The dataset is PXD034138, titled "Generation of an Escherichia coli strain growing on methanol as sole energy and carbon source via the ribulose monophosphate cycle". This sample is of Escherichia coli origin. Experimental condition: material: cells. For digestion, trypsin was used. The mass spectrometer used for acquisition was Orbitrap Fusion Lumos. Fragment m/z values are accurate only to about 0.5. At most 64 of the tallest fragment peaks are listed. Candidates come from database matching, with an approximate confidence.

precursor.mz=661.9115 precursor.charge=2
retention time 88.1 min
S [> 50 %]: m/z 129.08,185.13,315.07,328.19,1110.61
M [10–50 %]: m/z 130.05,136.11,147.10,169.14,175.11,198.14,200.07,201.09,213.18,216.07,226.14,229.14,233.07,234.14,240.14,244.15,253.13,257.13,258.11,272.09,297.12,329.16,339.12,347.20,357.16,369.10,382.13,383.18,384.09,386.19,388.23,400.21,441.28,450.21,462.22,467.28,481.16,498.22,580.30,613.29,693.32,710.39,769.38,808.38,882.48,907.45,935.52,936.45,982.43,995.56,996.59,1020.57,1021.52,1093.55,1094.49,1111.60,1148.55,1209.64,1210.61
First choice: IVDLLRPQLQK
ID confidence: almost certain
Molecular formula: C60H107N17O16
Calculated mass: 1321.8082 Da
Mass error: +0.2 ppm
Explained intensity: 44%
Backbone bonds with an ion: 8 of 10
Order taken from the database: P7-Q8, L9-Q10
Explained peaks: 129.08 [y1-H2O+], 147.10 [y1+], 185.13 [a2+], 213.18 [b2+], 257.13 [y2-H2O+], 258.11 [y2-NH3+], 328.19 [b3+], 388.23 [y3+], 441.28 [b4+], 498.22 [y4-H2O+ or y8++], 613.29 [y5+], 693.32 [b6-NH3+], 710.39 [b6+], 769.38 [y6+], 882.48 [y7+], 935.52 [b8+], 995.56 [y8+], 996.59 [y8+ iso1], 1093.55 [y9-NH3+], 1094.49 [y9-NH3+ iso1], 1110.61 [y9+], 1111.60 [y9+ iso1], 1209.64 [y10+], 1210.61 [y10+ iso1]